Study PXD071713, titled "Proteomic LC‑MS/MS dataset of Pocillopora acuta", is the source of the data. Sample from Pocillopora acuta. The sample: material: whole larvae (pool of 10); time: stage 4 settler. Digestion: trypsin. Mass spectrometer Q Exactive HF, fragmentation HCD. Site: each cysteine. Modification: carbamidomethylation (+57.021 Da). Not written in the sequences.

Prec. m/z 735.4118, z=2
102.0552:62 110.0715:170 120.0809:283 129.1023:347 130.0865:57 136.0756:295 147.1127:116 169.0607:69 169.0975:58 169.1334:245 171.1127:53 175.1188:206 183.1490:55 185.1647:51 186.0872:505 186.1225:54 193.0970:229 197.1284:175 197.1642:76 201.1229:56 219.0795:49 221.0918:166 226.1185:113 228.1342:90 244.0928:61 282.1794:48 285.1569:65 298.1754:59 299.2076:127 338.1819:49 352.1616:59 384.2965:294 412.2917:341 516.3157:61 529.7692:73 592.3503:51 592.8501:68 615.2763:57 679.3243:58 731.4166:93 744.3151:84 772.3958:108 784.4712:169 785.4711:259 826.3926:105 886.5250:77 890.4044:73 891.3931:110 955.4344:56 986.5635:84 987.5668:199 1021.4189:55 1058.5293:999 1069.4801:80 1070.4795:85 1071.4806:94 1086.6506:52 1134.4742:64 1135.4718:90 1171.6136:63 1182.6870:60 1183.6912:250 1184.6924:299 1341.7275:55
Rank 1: KGLIPAMQDEVIR - 99%
Chemical formula: C64H112N18O19S
Calculated monoisotopic mass: 1468.8072 Da
Precursor error: +1.3 ppm
Cleavages seen: 6 of 12
Source protein: EF-hand domain-containing protein (PMEA_00009191, A0AAU9WPM9)
Residues: 551-563
Observed mass: 1468.809 Da
Peak annotations:
y1+: 175.1188
y4+: 516.3157
y9+: 1058.5293
y9++: 529.7692
y10+: 1171.6136
y12+: 1341.7275
b2+: 186.1225
b3+: 299.2076
b4+: 412.2917
b2-NH3+: 169.0975
b3-NH3+: 282.1794
a4+: 384.2965
E immonium: 102.0552